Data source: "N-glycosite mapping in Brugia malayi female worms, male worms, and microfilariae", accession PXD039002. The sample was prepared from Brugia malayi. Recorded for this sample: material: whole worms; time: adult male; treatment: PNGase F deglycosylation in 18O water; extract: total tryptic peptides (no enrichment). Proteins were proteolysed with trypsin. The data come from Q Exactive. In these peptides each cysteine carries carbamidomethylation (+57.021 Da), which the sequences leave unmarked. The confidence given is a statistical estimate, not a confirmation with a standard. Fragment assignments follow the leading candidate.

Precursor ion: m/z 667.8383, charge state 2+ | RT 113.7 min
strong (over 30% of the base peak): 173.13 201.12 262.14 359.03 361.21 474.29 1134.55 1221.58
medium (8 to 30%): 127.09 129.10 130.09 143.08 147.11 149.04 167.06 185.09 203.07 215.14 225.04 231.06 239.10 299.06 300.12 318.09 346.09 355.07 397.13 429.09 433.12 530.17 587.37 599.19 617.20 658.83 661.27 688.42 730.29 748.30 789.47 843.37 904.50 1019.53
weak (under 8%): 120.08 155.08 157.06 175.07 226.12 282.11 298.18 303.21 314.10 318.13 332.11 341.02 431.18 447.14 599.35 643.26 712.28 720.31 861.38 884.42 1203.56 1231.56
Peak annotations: 129.10 -> y1-H2O; 130.09 -> y1-NH3; 147.11 -> y1; 173.13 -> a2; 175.07 -> SD-CO internal; 201.12 -> b2; 203.07 -> SD internal; 215.14 -> TI internal; 231.06 -> DD internal; 262.14 -> y2; 300.12 -> DTT-H2O internal; 314.10 -> DDT-H2O internal; 318.09 -> SDD internal; 318.13 -> DTT internal; 332.11 -> DDT internal; 346.09 -> DDD internal; 361.21 -> y3; 431.18 -> b4; 433.12 -> SDDD internal; 447.14 -> DDDT internal; 474.29 -> y4; 587.37 -> y5; 658.83 -> prec-H2O 2+; 688.42 -> y6; 720.31 -> a7; 730.29 -> b7-H2O; 748.30 -> b7; 789.47 -> y7; 843.37 -> b8-H2O; 861.38 -> b8; 904.50 -> y8; 1019.53 -> y9; 1134.55 -> y10; 1221.58 -> y11
Top hit: ISDDDTTIIVDK
Match probability: 0.99
Modified residues: none
Chemical formula: C56H95N13O24
Monoisotopic mass: 1333.6613 Da
Mass error: +0.6 ppm
Share of listed intensity explained: 71%
Backbone bonds with an ion: 11 of 11
From protein: Bm14711 (bma-unc-60, A0A0J9XNC8)
Order not fixed by the main ion series: none